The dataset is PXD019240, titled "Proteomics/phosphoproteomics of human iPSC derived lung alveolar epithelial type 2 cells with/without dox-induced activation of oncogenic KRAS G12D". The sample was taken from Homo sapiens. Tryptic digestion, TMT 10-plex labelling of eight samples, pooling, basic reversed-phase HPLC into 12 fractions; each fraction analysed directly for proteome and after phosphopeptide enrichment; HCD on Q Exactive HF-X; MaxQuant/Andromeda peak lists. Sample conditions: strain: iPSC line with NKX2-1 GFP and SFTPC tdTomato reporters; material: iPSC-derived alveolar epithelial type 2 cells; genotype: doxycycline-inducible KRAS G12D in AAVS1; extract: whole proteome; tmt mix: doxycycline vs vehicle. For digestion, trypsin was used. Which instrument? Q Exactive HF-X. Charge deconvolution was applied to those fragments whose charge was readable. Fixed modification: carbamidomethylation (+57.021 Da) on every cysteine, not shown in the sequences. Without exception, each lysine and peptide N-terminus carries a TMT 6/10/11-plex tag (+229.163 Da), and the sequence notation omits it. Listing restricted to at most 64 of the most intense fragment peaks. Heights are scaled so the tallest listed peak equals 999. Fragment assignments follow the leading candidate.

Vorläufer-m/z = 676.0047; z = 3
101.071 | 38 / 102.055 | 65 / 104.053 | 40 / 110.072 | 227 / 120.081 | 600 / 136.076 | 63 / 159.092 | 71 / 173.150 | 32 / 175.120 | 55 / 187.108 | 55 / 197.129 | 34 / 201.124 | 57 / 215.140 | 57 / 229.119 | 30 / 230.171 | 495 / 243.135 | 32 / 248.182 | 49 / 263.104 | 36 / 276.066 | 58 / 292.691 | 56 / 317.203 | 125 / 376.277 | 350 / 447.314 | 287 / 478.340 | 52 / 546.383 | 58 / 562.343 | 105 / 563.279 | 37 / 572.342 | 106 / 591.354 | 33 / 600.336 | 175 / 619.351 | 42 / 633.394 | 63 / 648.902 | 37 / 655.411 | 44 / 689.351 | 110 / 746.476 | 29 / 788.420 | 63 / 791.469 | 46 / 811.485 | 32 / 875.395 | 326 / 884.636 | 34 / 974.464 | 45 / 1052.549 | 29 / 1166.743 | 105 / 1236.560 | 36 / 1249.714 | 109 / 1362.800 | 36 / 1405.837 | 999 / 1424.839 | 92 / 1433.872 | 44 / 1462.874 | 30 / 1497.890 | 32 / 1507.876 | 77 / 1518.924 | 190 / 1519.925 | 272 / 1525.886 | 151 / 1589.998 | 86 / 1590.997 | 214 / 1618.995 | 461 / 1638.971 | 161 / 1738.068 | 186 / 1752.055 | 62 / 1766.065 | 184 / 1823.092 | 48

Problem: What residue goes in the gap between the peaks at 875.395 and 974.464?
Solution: gap=99.069; residue=valine (V); residue mass=99.068

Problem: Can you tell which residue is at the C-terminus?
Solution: Lysine, K.

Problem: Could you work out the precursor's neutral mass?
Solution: Computed: 2024.992 Da. Method: (m/z − 1.00728) × 3.

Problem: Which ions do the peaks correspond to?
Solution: {"y(1) +K": 376.277, "y(2) +A": 447.314, "y(3) +D": 562.343, "y(7)": 1052.549, "b(1) +S": 317.203, "b(3) +PW": 600.336, "b(5) +CD": 875.395, "b(6) +V": 974.464, "b(8) +FD": 1236.560, "a(3)": 572.342, "immonium F": 120.081, "immonium W": 159.092, "tag ion": 230.171}

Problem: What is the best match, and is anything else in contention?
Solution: SPWCDVFDIDDAK
Confidence: firm

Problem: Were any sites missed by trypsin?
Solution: No missed cleavages.